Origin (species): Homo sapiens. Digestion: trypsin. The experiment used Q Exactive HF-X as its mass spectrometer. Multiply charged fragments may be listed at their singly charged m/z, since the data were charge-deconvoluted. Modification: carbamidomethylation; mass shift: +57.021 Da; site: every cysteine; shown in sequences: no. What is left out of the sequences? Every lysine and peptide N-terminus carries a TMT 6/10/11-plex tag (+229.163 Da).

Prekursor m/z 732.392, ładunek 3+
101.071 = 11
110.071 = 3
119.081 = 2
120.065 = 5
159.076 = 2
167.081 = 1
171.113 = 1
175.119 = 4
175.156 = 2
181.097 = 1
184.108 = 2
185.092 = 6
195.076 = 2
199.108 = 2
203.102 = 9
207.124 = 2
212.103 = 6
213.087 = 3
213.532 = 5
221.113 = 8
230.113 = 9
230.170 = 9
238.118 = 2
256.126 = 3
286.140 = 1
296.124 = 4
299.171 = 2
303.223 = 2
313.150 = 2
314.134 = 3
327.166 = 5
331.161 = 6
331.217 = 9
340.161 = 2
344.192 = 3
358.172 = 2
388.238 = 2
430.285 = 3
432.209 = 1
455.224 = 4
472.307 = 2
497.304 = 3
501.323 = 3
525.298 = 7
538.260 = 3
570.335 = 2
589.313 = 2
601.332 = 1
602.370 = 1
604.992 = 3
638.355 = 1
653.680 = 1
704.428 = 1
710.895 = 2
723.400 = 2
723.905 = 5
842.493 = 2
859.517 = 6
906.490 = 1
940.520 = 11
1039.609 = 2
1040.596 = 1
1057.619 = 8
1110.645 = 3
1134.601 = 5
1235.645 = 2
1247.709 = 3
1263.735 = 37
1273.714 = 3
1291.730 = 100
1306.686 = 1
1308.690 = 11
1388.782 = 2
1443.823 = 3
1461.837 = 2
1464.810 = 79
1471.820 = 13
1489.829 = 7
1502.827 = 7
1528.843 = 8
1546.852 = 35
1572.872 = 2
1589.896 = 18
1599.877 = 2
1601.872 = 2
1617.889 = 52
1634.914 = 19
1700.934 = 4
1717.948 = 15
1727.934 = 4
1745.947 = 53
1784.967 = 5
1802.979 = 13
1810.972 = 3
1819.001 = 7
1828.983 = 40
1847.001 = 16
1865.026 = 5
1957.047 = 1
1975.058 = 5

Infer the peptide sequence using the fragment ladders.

The 3+ precursor ion, m/z 732.392, has neutral mass 2194.154 Da.

b-ion ladder, read starting at the N-terminus, from a single proton (1.007):
b1 331.217: +330.210 = T with the terminal +229.16
b2 430.285: +99.068 = V
b3 501.323: +71.038 = A
b4 602.370: +101.047 = T
b6 859.517: +257.147 = a mass that would fit R + T
b8 1057.619: +198.102 = a mass that would fit P + T
b10 1291.730: +234.111 = a mass that would fit A + Y, or F + S, or H + P
b11 1388.782: +97.052 = P
b12 1489.829: +101.047 = T
b13 1546.852: +57.023 = G
b14 1617.889: +71.037 = A
b15 1745.947: +128.058 = Q
b16 1847.001: +101.054 = T
b17 1975.058: +128.057 = Q
MH+ - H2O - last b ion: 202.09 = a mass that would fit A + M, or T + T

So far the sequence reads TVAT{257.147}{198.102}{234.111}PTGAQTQ{202.09}, with masses in place of the unread parts.

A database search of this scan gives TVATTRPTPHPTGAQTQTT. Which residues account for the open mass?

257.147: TR, 257.149 by calculation
198.102: PT, 198.100 by calculation
234.111: PH, 234.112 by calculation
202.09: TT, 202.095 by calculation
Its calculated mass is 2194.154 Da, and the precursor gives 2194.154.

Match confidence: 99%
Peak annotations: 101.07 = Imm-Q; 110.07 = Imm-H; 120.07 = y1; 159.08 = internal TG; 171.11 = internal VA; 181.10 = internal PT-H2O; 199.11 = internal PT; 203.10 = y2-H2O; 212.10 = internal QT-H2O; 221.11 = y2; 230.11 = internal QT; 230.17 = cleaved tag; 303.22 = a1; 327.17 = internal PTGA; 331.16 = y3-H2O; 331.22 = b1; 340.16 = internal QTQ-H2O; 358.17 = internal QTQ; 430.29 = b2; 432.21 = y4-H2O; 455.22 = internal PTGAQ; 501.32 = b3; 602.37 = b4; 842.49 = b6-NH3; 859.52 = b6; 1039.61 = b8-H2O; 1040.60 = b8-NH3; 1057.62 = b8; 1263.74 = a10; 1273.71 = b10-H2O; 1291.73 = b10; 1388.78 = b11; 1461.84 = a12; 1471.82 = b12-H2O; 1489.83 = b12; 1528.84 = b13-H2O; 1546.85 = b13; 1589.90 = a14; 1599.88 = b14-H2O; 1617.89 = b14; 1717.95 = a15; 1727.93 = b15-H2O; 1745.95 = b15; 1819.00 = a16; 1828.98 = b16-H2O; 1847.00 = b16; 1957.05 = b17-H2O; 1975.06 = b17